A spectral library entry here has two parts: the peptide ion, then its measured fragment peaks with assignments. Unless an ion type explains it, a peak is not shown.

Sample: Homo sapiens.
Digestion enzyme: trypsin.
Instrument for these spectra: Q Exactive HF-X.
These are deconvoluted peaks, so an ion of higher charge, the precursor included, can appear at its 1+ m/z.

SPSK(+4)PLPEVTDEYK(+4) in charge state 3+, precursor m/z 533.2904
201.124 3 internal-VT
202.150 5 internal-SK(+4)-H2O
211.145 10 internal-PL
217.083 8 internal-TD
220.160 11 internal-SK(+4)
227.104 21 internal-PE
245.078 5 internal-DE
296.192 3 y2-H2O
314.202 42 y2
317.213 10 internal-PSK(+4)
326.172 9 internal-PEV
343.266 4 internal-K(+4)PL
346.126 18 internal-TDE
404.246 10 b4
425.234 12 y3-H2O
437.242 5 internal-PLPE
443.244 15 y3
445.193 4 internal-EVTD
509.191 3 internal-TDEY
542.250 5 internal-PEVTD
558.272 21 y4
586.387 16 a6
596.372 11 b6-H2O
614.385 30 b6
659.320 78 y5
671.290 4 internal-PEVTDE
683.441 20 a7
711.436 10 b7
758.389 66 y6
812.486 12 a8
840.480 40 b8
869.423 16 y7-H2O
887.433 36 y7
966.481 4 y8-H2O
984.485 100 y8
1194.624 46 y10
1413.773 8 y12
1510.826 20 y13
Match probability: 99%

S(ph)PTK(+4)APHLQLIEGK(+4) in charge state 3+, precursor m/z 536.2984
208.160 100 y2
235.120 10 internal-PH
242.149 24 internal-LQ
268.130 22 b3-H3PO4
319.192 22 y3-H2O
337.201 25 y3
355.235 15 internal-LQL
450.287 30 y4
563.370 41 y5
673.417 13 y6-H2O
674.405 36 y6-NH3
691.430 52 y6
705.398 73 b7-H3PO4
804.516 63 y7
818.481 40 b8-H3PO4
941.574 48 y8
946.539 98 b9-H3PO4
1038.627 64 y9
1059.627 99 b10-H3PO4
1109.665 34 y10
1172.718 36 b11-H3PO4
1241.789 29 y11
1301.758 55 b12-H3PO4
1439.887 18 y13
Match probability: 98%